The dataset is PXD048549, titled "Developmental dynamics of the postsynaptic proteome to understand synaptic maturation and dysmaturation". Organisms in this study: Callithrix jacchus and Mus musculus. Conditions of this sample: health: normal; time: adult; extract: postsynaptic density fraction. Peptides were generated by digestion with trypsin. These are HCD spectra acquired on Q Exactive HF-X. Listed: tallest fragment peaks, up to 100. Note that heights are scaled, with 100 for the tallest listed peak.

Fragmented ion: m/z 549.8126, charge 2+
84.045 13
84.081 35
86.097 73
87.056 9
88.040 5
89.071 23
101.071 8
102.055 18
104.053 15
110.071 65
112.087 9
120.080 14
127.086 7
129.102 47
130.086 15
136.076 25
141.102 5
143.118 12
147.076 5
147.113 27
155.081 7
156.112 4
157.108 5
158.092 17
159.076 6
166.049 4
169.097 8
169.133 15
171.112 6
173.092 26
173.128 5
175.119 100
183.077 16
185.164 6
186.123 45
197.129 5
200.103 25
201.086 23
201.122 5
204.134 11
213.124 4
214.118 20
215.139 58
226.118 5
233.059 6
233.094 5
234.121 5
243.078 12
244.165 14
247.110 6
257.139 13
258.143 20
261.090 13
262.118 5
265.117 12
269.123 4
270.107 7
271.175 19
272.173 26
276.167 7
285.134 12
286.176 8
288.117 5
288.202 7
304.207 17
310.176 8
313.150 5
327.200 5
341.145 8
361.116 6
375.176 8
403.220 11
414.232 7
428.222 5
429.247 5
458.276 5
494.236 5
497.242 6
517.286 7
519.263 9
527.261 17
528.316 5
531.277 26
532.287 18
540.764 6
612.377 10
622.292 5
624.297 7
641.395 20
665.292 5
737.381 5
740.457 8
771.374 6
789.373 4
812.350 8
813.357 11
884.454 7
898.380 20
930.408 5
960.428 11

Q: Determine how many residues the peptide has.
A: The peptide is 11 residues long.

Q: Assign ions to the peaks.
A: 147.113 y1 | 244.165 y2 | 429.247 y4 | 528.316 y5 | 641.395 y6 | 740.457 y7 | 201.086 b2 | 288.117 b3 | 129.102 y1-H2O | 130.086 y1-NH3 | 183.077 b2-H2O | 270.107 b3-H2O | 341.145 b4-H2O | 173.092 a2 | 84.045 immonium E-H2O | 84.081 immonium K-NH3 | 86.097 immonium L/I | 87.056 immonium N | 102.055 immonium E

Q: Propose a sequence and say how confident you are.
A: AESAVIVANPK
ID confidence: firm, 99%